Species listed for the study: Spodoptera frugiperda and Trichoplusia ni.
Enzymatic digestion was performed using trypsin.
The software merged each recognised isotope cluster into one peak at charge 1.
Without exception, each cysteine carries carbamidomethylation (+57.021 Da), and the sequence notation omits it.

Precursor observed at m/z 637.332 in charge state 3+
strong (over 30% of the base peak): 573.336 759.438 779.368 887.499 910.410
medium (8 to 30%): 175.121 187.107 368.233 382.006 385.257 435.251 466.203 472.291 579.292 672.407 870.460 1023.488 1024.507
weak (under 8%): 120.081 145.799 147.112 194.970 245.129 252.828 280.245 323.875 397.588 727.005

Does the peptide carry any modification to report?
No reportable modification.

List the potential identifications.
VDNHIAEMIQSVTSPIR, probability 0.99

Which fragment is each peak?
y(1) 175.121, a(2) 187.107, y(3)-NH3 368.233, y(3) 385.257, y(8)-H2O++ 435.251, b(4) 466.203, y(4) 472.291, y(5) 573.336, b(5) 579.292, y(6) 672.407, y(7) 759.438, b(7) 779.368, y(8)-NH3 870.460, y(8) 887.499, b(8) 910.410, b(9) 1023.488

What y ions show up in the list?
y1, y3, y4, y5, y6, y7 and y8.

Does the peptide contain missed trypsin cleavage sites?
None.